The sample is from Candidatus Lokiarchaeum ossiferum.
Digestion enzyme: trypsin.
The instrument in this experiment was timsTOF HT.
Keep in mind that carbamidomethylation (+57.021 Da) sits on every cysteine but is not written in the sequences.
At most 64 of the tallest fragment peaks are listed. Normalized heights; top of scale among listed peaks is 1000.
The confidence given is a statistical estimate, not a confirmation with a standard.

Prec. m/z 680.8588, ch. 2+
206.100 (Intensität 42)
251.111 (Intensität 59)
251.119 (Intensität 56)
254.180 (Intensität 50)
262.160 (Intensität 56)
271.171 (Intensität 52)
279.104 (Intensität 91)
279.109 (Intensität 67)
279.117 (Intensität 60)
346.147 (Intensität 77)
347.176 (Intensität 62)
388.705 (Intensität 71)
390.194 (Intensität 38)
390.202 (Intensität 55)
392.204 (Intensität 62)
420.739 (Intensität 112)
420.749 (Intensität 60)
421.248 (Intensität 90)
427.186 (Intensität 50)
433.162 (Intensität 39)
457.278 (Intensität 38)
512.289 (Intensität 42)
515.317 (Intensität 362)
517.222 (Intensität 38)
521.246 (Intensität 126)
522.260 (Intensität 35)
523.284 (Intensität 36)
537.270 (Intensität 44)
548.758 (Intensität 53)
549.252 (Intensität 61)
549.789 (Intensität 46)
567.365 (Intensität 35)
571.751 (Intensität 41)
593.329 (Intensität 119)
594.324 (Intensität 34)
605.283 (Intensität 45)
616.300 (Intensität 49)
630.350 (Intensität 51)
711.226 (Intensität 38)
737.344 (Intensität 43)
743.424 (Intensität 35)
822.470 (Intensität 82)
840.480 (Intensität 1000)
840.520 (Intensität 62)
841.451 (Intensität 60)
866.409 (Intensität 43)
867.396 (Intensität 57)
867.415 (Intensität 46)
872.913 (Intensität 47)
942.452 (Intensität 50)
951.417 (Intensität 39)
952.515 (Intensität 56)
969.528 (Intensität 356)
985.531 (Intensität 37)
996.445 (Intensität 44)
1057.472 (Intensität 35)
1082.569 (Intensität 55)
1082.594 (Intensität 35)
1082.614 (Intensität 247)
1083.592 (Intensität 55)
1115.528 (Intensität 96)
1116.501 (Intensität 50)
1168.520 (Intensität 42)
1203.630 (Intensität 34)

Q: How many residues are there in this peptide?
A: Number of residues: 12.

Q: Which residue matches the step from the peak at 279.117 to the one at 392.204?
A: The peaks are 113.087 apart, matching leucine or isoleucine (L/I) with residue mass 113.084.

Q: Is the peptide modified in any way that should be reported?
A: No.

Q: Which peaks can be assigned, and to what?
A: 251.119 [a2] | 279.117 [b2] | 390.202 [FIE internal] | 392.204 [b3] | 420.749 [y8²⁺] | 515.317 [y5] | 521.246 [b4] | 593.329 [PLDPVA internal] | 630.350 [y6] | 743.424 [y7] | 822.470 [y8-H2O] | 840.480 [y8] | 952.515 [y9-NH3] | 969.528 [y9] | 1082.614 [y10]

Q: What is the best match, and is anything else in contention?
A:
1. MFIEPLDPVATK | 99%

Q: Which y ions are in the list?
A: y5, y6, y7, y8, y9 and y10.

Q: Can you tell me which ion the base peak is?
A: m/z 840.480 = y8; the last 8 residues (PLDPVATK), charge 1+.